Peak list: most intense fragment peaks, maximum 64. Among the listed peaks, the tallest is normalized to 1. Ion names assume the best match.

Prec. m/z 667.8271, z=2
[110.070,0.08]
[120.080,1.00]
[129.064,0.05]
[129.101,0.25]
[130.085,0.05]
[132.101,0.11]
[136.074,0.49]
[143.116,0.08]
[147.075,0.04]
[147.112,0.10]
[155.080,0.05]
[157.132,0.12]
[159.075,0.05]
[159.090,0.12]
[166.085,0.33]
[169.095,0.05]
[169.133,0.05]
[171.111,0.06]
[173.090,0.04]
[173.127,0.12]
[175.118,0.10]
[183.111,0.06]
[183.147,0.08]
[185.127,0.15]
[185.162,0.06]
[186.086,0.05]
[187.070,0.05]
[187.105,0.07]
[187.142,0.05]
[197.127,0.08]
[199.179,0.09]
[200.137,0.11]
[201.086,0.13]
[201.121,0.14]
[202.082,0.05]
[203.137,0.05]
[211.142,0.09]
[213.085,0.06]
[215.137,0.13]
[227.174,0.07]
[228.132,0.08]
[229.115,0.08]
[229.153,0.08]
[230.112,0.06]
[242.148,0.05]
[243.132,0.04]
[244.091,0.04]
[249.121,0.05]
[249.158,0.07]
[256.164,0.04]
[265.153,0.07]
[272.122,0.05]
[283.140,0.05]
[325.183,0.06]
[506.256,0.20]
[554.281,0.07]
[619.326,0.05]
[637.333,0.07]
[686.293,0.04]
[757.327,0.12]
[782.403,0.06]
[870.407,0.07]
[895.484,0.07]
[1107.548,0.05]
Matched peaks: 166.085: y1 +F, 265.153: y2 +V, 185.127: b2 +AL, 256.164: b3 +A, 757.327: b8, 870.407: b9 +I, 157.132: a2, 272.122: internal AEA, 120.080: imm. F
Proposed peptide: ALAEAGEDIAEVF - 85%
Mods: none
Calculated monoisotopic mass: 1333.6402 Da
Precursor mass error: -0.4 ppm
Specificity: one end was not made by the enzyme
Order not shown by the fragments: A1-L2, E4-D8, A10-E11

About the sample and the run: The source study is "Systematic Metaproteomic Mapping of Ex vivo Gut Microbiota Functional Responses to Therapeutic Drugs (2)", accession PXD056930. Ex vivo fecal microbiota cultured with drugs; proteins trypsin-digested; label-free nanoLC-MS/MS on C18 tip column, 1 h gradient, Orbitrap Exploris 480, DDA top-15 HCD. The sample: organism: human gut metagenome; material: feces (ex vivo cultured gut microbiota). Peptides were generated by digestion with trypsin. Which instrument and fragmentation? Orbitrap Exploris 480 and HCD.